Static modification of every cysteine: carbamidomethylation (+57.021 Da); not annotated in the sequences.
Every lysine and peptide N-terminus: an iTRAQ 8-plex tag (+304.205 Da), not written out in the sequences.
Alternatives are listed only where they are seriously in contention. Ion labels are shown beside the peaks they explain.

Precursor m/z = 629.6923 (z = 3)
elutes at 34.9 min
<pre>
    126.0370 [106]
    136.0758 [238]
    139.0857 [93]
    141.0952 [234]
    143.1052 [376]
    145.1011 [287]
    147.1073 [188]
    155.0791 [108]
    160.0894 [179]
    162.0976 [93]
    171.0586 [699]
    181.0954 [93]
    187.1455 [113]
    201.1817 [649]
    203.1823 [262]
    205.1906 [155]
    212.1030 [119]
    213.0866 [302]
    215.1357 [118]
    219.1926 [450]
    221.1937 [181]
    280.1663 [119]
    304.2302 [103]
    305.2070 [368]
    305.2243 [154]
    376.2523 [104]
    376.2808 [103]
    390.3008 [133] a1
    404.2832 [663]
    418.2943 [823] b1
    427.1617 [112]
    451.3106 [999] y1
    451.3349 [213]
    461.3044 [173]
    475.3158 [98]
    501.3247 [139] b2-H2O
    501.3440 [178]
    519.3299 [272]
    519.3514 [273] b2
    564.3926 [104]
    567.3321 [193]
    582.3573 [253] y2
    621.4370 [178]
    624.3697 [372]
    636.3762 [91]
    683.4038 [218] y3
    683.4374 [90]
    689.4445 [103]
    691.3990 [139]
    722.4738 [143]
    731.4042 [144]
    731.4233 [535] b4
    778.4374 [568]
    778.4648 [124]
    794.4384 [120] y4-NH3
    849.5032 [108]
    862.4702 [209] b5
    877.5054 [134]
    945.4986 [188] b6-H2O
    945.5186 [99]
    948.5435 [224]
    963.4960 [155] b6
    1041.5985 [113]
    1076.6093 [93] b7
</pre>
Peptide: ITPDMTLQTMK (99%)
PTMs: only the fixed ones
Molecular formula: C68[13C]14H143N19[15N]2O24S2
Calculated monoisotopic mass: 1886.0467 Da
Intensity explained: 28%
Measured neutral mass: 1886.055 Da
Residues the ladder does not order: P3-D4

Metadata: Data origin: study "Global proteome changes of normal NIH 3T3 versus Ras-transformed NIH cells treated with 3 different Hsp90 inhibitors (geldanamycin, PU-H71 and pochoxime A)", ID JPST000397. Derived from Mus musculus. Recorded for this sample: material: cultured fibroblast cells; time: 24 h treatment; medium: DMEM with 10% fetal bovine serum; mixed in run: normal NIH-3T3 and Ras-transformed NIH-3T3 cells treated with vehicle (DMSO), geldanamycin, PU-H71 or pochoxime A. Protease for the digest: trypsin. Instrument = TripleTOF 5600.